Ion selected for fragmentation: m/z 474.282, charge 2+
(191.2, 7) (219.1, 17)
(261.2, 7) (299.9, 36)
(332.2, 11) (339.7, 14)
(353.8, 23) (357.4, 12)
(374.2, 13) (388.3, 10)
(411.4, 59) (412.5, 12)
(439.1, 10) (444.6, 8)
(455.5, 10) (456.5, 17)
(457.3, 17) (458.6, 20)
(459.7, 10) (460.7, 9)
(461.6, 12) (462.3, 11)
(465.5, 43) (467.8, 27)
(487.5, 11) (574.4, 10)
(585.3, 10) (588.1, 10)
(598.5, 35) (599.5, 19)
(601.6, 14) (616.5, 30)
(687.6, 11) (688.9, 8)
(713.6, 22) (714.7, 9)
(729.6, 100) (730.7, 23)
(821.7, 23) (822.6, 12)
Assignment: AFLEILNK, 0.99
Modifications: none; Calculated monoisotopic mass: 946.5488 Da; Explained intensity: 46%; Bond coverage: 6 of 7; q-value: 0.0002; Observed mass: 946.549 Da; Stretches of unproven order: N7-K8
Ion assignments:
y(2) 261.2
y(3) 374.2
y(4) 487.5
y(5) 616.5
y(6) 729.6
y(7)++ 439.1
b(2) 219.1
b(3) 332.2
b(4) 461.6
b(5) 574.4
b(6) 687.6
y(3)-NH3 357.4
y(5)-H2O++ 299.9
a(2) 191.2
prec-H2O++ 465.5
y(6) iso1 730.7

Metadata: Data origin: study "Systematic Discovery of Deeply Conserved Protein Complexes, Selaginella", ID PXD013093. This one is from Selaginella moellendorffii. Digestion protease: trypsin. The data come from Orbitrap Fusion Lumos. The fragment scans are low resolution (about ±0.5 m/z).